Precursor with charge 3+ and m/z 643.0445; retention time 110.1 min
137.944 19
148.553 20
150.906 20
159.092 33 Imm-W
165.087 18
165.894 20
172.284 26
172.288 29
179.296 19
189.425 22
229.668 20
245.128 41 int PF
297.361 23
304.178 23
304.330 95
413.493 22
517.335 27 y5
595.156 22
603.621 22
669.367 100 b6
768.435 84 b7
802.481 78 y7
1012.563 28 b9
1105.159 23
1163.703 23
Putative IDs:
  IRNAVDVPFLWVISGLK, probable
Chemical formula: C92H147N23O22
Calculated monoisotopic mass: 1926.1091 Da
Bond coverage: 5 of 16
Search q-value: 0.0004

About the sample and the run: For digestion, trypsin was used. The instrument was Q Exactive.